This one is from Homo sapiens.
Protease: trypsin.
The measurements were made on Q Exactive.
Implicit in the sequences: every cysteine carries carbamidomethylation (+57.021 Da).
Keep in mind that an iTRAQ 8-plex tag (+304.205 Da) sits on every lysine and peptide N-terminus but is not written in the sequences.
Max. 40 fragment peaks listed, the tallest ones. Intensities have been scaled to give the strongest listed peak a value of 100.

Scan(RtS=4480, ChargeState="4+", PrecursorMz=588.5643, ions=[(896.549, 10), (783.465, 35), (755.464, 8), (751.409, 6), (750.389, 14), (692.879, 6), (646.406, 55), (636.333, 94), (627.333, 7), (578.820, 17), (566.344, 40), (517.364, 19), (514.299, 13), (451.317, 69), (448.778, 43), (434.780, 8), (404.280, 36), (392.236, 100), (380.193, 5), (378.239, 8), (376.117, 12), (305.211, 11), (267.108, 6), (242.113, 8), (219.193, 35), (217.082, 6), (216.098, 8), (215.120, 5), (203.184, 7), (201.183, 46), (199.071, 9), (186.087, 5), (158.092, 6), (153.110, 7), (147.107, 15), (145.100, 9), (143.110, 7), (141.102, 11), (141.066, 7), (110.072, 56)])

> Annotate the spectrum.
immonium H 110.07
internal NA-CO 158.09
internal NA 186.09
internal DT-H2O 199.07
internal TN 216.10
internal DT 217.08
internal EH 267.11
whole tag 305.21
internal MED 376.12
internal IEH 380.19
b4++ 392.24
b1+ 404.28
b5++ 448.78
y1+ 451.32
b6++ 514.30
b2+ 517.36
y2+ 566.34
b7++ 578.82
b8-H2O++ 627.33
b8++ 636.33
b3+ 646.41
b9++ 692.88
b10++ 750.39
b4+ 783.47
b5+ 896.55

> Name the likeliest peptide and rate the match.
VIEHIMEDLDTNADK (0.99)

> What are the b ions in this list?
b1, b2, b3, b4, b5, b6, b7, b8, b9 and b10.

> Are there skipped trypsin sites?
Missed cleavages: none.

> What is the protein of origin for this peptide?
Protein S100-A9 (S100A9, P06702), residues 58 to 72.